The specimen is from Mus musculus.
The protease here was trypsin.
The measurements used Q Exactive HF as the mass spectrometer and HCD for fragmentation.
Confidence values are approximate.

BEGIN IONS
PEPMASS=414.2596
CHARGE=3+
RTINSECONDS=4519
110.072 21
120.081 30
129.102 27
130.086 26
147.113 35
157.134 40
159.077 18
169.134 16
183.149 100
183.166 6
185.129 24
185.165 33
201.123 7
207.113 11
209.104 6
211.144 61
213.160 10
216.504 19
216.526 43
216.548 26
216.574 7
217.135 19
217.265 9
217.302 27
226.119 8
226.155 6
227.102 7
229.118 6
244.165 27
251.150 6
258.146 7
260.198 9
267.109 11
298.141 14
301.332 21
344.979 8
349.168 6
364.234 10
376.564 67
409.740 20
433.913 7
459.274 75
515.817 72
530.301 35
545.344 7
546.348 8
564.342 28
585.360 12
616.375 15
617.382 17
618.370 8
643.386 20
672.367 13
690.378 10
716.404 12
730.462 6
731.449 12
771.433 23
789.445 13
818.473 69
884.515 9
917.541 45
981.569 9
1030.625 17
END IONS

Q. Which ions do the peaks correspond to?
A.
129.102  y1-H2O
130.086  y1-NH3
147.113  y1
183.149  a2
185.165  internal-LV-CO
201.123  internal-SL
211.144  b2
213.160  internal-LV
349.168  y3
376.564  y10 3+
409.740  y7 2+
459.274  y8 2+
515.817  y9 2+
564.342  y10 2+
818.473  y7
917.541  y8
1030.625  y9

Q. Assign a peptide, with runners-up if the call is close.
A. LPLVSLRISDK (confidence 99%)